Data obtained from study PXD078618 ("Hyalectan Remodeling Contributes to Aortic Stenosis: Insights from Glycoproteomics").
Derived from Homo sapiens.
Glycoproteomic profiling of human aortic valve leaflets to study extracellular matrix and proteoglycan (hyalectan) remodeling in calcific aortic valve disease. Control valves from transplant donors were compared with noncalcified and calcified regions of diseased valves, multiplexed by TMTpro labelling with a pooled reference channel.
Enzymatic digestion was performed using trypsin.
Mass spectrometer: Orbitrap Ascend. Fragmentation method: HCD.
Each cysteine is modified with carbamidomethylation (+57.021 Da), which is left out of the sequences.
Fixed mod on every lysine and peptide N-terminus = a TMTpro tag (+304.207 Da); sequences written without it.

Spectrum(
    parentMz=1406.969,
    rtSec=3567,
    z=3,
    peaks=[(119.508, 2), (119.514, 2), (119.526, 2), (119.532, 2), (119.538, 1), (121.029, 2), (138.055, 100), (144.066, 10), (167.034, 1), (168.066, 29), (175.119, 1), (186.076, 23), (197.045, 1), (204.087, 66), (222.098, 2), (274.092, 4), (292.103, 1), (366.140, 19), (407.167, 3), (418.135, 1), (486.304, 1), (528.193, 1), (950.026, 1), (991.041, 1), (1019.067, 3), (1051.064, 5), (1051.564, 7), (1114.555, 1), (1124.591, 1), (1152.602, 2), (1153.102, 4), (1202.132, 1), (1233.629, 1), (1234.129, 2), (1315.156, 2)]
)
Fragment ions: 138.055 (HexNAc fragment oxonium), 144.066 (HexNAc fragment oxonium), 168.066 (HexNAc-2H2O oxonium), 175.119 (y1), 186.076 (HexNAc-H2O oxonium), 204.087 (HexNAc oxonium), 274.092 (NeuAc-H2O oxonium), 292.103 (NeuAc oxonium), 366.140 (HexHexNAc oxonium), 486.304 (y4), 528.193 (Hex2HexNAc oxonium), 1051.064 (Y1^2), 1051.564 (Y1^2 iso1), 1124.591 (a8), 1152.602 (b8), 1233.629 (Y3^2), 1234.129 (Y3^2 iso1)
Proposed peptide: M(ox)IEN(HexNAc6Hex5NeuAc1)GSLSFLPTLR selected as M+1
Estimated confidence: probable, 90%
Close rivals: none in contention
Molecular formula: C167[13C]7H286N26[15N]2O88S; Calculated mass: 4216.8661 Da; Bonds covered: 3 of 13; Taxon: Homo sapiens; Order not shown by the fragments: M1-S8, F9-L10, P11-L13